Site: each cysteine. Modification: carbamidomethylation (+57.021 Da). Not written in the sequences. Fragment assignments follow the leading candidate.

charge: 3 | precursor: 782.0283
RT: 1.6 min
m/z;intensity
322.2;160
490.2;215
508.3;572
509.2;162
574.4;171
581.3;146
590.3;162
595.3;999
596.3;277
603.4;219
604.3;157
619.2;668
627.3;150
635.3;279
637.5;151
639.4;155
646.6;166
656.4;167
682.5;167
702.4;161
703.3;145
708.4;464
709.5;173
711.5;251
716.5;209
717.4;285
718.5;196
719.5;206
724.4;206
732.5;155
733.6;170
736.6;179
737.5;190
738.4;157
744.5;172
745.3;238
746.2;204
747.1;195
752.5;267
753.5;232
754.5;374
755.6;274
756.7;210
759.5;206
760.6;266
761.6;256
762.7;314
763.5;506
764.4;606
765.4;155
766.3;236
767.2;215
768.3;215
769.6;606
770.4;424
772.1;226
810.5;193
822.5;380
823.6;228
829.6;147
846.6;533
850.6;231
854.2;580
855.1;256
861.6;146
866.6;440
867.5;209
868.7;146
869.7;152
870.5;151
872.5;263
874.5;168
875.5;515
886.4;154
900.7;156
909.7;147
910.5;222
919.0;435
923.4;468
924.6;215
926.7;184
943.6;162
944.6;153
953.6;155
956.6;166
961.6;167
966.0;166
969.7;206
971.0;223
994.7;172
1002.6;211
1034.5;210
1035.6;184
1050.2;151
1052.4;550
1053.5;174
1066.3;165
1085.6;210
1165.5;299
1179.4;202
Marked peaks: 322.2 -> y2 +FR | 508.3 -> y4 +SV | 595.3 -> y5 +S | 708.4 -> y6 +L | 822.5 -> y7 +N | 923.4 -> y8 +T | 1052.4 -> y9 +E | 1165.5 -> y10 +I | 754.5 -> y13 2+ +NDI | 635.3 -> b5 | 1066.3 -> b8 +W(ox)ND | 1179.4 -> b9 +I | 590.3 -> b9 2+ | 711.5 -> b11 2+ +IE | 875.5 -> b14 2+ +TNL | 919.0 -> b15 2+ +S | 1085.6 -> b18 2+ +SVF | 490.2 -> y4-H2O | 866.6 -> b14-H2O 2+ | 509.2 -> y4 isotope | 596.3 -> y5 isotope | 709.5 -> y6 isotope | 823.6 -> y7 isotope | 924.6 -> y8 isotope | 1053.5 -> y9 isotope
Peptide matches:
1) M(ox)KDDEW(ox)NDIIETNLSSVFR - less likely, 35%
2) M(ox)KDDEW(ox)NDILETNLSSVFR - less likely, 35%
Measured neutral mass: 2343.063 Da

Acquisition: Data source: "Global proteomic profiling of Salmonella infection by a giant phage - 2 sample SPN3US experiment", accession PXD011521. The peptides result from digestion with trypsin. Which instrument? LTQ Orbitrap Velos. MS2 resolution: low (0.5 m/z tolerance).